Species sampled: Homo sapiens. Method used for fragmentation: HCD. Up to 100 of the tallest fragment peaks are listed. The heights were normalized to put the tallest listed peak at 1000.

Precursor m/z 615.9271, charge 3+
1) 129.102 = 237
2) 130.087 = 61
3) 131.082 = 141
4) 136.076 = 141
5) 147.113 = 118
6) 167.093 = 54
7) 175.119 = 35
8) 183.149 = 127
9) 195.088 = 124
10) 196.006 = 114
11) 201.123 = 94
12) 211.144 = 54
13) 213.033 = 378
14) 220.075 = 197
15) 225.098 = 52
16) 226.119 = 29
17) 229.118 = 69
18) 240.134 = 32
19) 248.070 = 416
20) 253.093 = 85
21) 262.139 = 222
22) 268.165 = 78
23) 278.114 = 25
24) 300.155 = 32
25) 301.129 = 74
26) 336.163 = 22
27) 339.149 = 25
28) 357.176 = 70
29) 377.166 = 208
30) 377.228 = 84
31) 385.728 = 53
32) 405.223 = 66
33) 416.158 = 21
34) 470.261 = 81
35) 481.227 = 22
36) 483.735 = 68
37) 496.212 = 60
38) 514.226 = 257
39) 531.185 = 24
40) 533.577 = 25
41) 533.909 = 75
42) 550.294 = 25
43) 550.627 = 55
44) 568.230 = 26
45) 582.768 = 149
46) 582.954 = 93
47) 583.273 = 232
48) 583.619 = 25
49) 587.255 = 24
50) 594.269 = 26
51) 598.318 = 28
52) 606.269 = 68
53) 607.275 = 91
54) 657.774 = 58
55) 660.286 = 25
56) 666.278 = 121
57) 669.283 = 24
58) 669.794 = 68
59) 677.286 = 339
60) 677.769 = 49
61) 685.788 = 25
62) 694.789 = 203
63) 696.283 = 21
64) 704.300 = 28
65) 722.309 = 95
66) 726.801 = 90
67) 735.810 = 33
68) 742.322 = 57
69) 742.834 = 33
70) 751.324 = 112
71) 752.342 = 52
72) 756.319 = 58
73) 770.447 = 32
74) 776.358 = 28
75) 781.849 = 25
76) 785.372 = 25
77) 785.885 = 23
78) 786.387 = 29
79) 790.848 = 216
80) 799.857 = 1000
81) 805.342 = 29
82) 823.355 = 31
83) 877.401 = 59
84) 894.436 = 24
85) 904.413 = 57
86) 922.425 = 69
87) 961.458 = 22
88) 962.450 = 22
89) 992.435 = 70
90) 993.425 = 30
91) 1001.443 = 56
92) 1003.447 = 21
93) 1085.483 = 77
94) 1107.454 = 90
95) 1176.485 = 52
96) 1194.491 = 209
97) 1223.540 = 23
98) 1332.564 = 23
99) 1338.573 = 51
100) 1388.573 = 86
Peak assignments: y14(2+) at 799.86 | b2 at 248.07 | y5 at 677.29 | y4 at 514.23 | y1-H2O at 129.10 | y2 at 262.14 | y14-H2O(2+) at 790.85 | y10 at 1194.49 | y3 at 377.17 | y12(2+) at 694.79 | a2 at 220.08 | imm(Y) at 136.08 | PL-CO internal at 183.15 | GH internal at 195.09 | y11(2+) at 666.28 | y1 at 147.11 | y13(2+) at 751.32 | TV internal at 201.12 | y9 at 1107.45 | y12 at 1388.57 | HD internal at 253.09 | PLG internal at 268.17 | YH internal at 301.13 | y8 at 992.44 | PLGH internal at 405.22 | y1-NH3 at 130.09 | y4-H2O at 496.21 | y7 at 877.40 | b12-H2O(2+) at 657.77 | y13-H2O(2+) at 742.32 | PL internal at 211.14 | GH-CO internal at 167.09 | HS internal at 225.10 | y10-H2O at 1176.49 | y6 at 776.36 | y12-H2O(2+) at 685.79 | y5(2+) at 339.15 | y14(3+) at 533.58 | YHDD internal at 531.19 | b12 at 1332.56 | YHD internal at 416.16
Peptide matches:
1. SC[Carbamidomethyl]PLGHSDDTVYHDDK, probability 99%
PTMs: carbamidomethylation on C2 | Chemical formula: C76H112N22O30S | Calculated monoisotopic mass: 1844.7635 Da | Intensity explained: 62% | Protein: Leucine-rich repeat flightless-interacting protein 1 (LRRFIP1, Q32MZ4) | Observed mass: 1844.759 Da